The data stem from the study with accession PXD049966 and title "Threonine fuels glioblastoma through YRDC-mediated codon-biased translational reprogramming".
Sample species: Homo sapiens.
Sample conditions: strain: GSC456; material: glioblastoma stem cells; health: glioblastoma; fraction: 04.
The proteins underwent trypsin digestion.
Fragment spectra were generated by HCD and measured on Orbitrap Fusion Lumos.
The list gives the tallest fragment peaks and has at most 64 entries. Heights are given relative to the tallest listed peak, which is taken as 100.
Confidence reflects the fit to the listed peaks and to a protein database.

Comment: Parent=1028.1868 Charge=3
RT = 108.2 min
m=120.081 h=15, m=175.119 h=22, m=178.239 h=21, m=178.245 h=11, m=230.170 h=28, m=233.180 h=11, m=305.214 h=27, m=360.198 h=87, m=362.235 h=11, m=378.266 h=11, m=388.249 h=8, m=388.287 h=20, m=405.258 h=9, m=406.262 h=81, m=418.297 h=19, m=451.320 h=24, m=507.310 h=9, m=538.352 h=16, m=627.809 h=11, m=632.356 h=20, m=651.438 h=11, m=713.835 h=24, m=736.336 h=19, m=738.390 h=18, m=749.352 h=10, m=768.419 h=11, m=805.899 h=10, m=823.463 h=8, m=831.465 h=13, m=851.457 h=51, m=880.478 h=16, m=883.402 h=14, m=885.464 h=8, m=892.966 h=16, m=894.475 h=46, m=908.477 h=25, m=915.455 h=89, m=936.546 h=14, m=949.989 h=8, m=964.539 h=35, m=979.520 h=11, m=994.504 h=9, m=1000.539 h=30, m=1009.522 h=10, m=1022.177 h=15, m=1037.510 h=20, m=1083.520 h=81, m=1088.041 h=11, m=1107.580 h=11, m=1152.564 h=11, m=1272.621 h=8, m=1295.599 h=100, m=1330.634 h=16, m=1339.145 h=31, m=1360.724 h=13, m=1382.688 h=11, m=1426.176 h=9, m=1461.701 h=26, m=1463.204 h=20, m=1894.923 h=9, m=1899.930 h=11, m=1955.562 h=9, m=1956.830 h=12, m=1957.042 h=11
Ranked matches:
1. [+304.2071]-TPEFEEFNGK[+304.2071]PDSLFFNDGQR | firm, 99%
Mass error: +1.8 ppm
Explained intensity: 47%
Protein: Anoctamin-6 (ANO6, Q4KMQ2)
Position in protein: 47-67
Precursor neutral mass: 3081.539 Da
Order taken from the database: P2-E3, G9-K10, P11-D12, S13-L14, F16-D18, G19-Q20
Annotation:
m=120.081 h=15 <immonium F>, m=175.119 h=22 <y1+>, m=178.239 h=21 <unassigned>, m=178.245 h=11 <unassigned>, m=230.170 h=28 <unassigned>, m=233.180 h=11 <unassigned>, m=305.214 h=27 <cleaved tag>, m=360.198 h=87 <y3+>, m=362.235 h=11 <unassigned>, m=378.266 h=11 <a1+>, m=388.249 h=8 <unassigned>, m=388.287 h=20 <unassigned>, m=405.258 h=9 <unassigned>, m=406.262 h=81 <b1+>, m=418.297 h=19 <unassigned>, m=451.320 h=24 <unassigned>, m=507.310 h=9 <unassigned>, m=538.352 h=16 <unassigned>, m=627.809 h=11 <unassigned>, m=632.356 h=20 <b3+>, m=651.438 h=11 <unassigned>, m=713.835 h=24 <unassigned>, m=736.336 h=19 <y6+>, m=738.390 h=18 <unassigned>, m=749.352 h=10 <unassigned>, m=768.419 h=11 <unassigned>, m=805.899 h=10 <unassigned>, m=823.463 h=8 <unassigned>, m=831.465 h=13 <unassigned>, m=851.457 h=51 <unassigned>, m=880.478 h=16 <unassigned>, m=883.402 h=14 <y7+>, m=885.464 h=8 <b10-H2O++>, m=892.966 h=16 <y13++>, m=894.475 h=46 <b10++>, m=908.477 h=25 <unassigned>, m=915.455 h=89 <unassigned>, m=936.546 h=14 <unassigned>, m=949.989 h=8 <y14++>, m=964.539 h=35 <unassigned>, m=979.520 h=11 <unassigned>, m=994.504 h=9 <unassigned>, m=1000.539 h=30 <unassigned>, m=1009.522 h=10 <unassigned>, m=1022.177 h=15 <precursor-H2O+++>, m=1037.510 h=20 <b6+>, m=1083.520 h=81 <y9+>, m=1088.041 h=11 <y16++>, m=1107.580 h=11 <unassigned>, m=1152.564 h=11 <y17++>, m=1272.621 h=8 <unassigned>, m=1295.599 h=100 <y11+>, m=1330.634 h=16 <y20-NH3++>, m=1339.145 h=31 <y20++>, m=1360.724 h=13 <unassigned>, m=1382.688 h=11 <unassigned>, m=1426.176 h=9 <unassigned>, m=1461.701 h=26 <unassigned>, m=1463.204 h=20 <unassigned>, m=1894.923 h=9 <unassigned>, m=1899.930 h=11 <unassigned>, m=1955.562 h=9 <unassigned>, m=1956.830 h=12 <unassigned>, m=1957.042 h=11 <unassigned>